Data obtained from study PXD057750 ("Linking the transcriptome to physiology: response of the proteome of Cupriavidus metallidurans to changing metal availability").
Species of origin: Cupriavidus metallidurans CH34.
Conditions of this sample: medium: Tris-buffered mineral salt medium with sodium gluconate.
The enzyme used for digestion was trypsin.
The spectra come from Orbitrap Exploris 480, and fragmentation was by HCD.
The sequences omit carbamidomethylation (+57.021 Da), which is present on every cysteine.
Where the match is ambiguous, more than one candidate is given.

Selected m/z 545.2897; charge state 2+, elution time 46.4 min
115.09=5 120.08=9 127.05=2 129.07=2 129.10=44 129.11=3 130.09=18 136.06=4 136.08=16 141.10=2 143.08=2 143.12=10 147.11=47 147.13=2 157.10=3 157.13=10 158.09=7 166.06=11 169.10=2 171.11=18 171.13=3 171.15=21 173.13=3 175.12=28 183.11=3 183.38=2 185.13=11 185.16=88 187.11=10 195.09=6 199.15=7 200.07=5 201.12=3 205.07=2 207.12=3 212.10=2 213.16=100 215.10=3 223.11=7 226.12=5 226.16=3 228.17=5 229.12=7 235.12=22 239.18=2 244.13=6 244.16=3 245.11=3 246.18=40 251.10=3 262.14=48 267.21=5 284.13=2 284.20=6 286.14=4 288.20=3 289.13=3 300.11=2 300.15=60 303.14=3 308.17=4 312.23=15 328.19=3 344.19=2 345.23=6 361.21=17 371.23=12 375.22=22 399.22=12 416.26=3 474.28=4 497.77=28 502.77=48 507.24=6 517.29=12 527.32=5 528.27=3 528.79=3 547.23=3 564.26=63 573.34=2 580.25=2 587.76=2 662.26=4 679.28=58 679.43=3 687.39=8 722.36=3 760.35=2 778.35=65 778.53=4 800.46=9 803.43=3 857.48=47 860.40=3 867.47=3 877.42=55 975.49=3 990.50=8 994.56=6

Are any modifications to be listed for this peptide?
No modification to report.

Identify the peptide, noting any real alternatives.
  VLVVDGGGSMR (99%)

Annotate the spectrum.
mz,ion
129.11,Imm-R
158.09,y1-17
175.12,y1
185.16,a2
213.16,b2
245.11,y5-18^2
289.13,y2-17
312.23,b3
507.24,y5
547.23,y6-17
564.26,y6
679.28,y7
760.35,y8-18
778.35,y8
877.42,y9
990.50,y10